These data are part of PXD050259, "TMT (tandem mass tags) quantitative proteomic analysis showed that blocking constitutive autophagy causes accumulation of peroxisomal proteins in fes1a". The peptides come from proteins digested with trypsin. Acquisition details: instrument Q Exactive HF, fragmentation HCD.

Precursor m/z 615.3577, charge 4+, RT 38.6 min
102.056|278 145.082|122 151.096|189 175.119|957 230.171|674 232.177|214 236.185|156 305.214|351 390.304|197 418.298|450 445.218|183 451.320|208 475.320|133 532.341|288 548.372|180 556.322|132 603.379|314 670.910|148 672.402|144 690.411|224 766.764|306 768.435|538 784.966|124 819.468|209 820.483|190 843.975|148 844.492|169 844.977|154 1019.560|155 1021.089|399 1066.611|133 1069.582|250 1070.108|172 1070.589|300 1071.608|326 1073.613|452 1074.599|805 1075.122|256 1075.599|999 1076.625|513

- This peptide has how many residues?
  It has 15 residues.

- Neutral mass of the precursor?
  The expression (m/z − 1.00728) × 4 evaluates to 2457.402 Da.

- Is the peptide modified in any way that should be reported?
  Yes, the peptide has a TMTpro tag on the N-terminus, a TMTpro tag on K12 and a TMTpro tag on K13.

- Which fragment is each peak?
  175.12 (y1 +R) | 670.91 (y6 2+) | 784.97 (y8 2+ +EV) | 820.48 (y9 2+ +A) | 418.30 (b1 +[TMTpro]-I) | 475.32 (b2 +G) | 532.34 (b3 +G) | 603.38 (b4 +A) | 690.41 (b5 +S) | 672.40 (b5-H2O) | 1076.63 (b13-NH3 2+) | 390.30 (a1) | 102.06 (Imm-E) | 305.21 (tag ion)

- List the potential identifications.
  1. [TMTpro]-IGGASEAEVGEK[TMTpro]K[TMTpro]DR: high

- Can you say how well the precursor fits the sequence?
  The error is +0.3 ppm relative to the theoretical m/z of 615.3575.

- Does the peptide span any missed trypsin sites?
  2 found, after K12 and K13.